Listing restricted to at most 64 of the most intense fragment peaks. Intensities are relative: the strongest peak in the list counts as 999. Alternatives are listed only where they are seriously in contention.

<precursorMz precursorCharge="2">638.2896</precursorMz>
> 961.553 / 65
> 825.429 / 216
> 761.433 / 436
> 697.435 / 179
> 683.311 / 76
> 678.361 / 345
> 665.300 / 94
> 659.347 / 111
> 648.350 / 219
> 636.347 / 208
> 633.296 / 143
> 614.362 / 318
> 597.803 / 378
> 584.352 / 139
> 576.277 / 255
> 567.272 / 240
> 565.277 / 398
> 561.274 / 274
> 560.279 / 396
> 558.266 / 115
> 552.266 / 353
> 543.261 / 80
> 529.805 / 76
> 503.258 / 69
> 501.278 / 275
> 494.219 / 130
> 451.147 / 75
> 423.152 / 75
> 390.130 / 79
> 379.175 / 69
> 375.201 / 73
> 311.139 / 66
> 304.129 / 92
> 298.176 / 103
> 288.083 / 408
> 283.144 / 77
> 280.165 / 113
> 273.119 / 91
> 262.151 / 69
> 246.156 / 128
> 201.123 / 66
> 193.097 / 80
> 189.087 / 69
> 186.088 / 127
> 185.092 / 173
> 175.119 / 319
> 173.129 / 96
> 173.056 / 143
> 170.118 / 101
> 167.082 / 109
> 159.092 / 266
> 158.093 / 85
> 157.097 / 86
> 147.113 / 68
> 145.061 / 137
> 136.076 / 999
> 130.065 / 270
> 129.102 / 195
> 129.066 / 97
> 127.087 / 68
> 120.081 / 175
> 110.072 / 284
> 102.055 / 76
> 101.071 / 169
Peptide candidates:
#1 DGDYFISVM(ox)GR | very strong
PTMs: oxidation on M9 | Monoisotopic mass: 1274.5601 Da | Error: +3.5 ppm | Intensity explained: 44% | Cleavages seen: 7 of 10 | Order not shown by the fragments: D1-G2, S7-V8, M9-G10
What each peak is:
| m/z | ion |
|---|---|
| 120.08 | immonium F |
| 136.08 | immonium Y |
| 145.06 | a2 |
| 158.09 | y1-NH3 |
| 173.06 | b2 |
| 175.12 | y1 |
| 283.14 | y5²⁺ |
| 288.08 | b3 |
| 379.18 | y3 |
| 423.15 | a4 |
| 451.15 | b4 |
| 501.28 | y5-CH4SO |
| 543.26 | y9-H2O²⁺ |
| 552.27 | y9²⁺ |
| 565.28 | y5 |
| 614.36 | y6-CH4SO |
| 678.36 | y6 |
| 761.43 | y7-CH4SO |
| 825.43 | y7 |

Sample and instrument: Protein cleavage by trypsin. The spectra come from Q Exactive HF, and fragmentation was by HCD.